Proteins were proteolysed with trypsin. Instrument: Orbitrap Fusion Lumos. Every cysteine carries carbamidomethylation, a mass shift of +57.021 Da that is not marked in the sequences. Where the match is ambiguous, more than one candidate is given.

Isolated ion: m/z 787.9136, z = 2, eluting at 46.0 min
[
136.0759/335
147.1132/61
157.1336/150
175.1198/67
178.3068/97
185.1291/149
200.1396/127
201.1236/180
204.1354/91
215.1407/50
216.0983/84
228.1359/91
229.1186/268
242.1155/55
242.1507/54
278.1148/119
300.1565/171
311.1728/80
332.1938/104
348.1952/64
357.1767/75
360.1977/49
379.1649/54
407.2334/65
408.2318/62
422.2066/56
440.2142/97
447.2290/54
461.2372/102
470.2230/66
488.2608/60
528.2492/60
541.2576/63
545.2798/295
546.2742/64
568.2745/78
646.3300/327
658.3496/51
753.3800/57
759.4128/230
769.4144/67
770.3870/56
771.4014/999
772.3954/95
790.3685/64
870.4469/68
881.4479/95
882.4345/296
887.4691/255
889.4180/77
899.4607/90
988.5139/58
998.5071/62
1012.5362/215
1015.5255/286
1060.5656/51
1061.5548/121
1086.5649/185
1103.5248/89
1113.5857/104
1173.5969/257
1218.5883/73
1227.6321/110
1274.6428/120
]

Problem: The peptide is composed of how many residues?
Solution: Length: 14 residues.

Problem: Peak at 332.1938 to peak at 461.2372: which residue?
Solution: Peak-to-peak difference 129.0434; matches glutamate (E), residue mass 129.0426.

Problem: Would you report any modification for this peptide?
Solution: No, none to report.

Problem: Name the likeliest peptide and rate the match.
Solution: ALYNSLQPNIEQGK
Est. probability: 99%
Other candidates: n/a

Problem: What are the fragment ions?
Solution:
ion	m/z
imm. Y	136.08
b8	887.47
a2	157.13
b2	185.13
y11	1227.63
y10	1113.59
y3	332.19
y4	461.24
b7-H2O	772.40
y2	204.14
int(NIE)	357.18
b8-NH3	870.45
b3	348.20
y1	147.11

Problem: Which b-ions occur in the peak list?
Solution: b2, b3 and b8.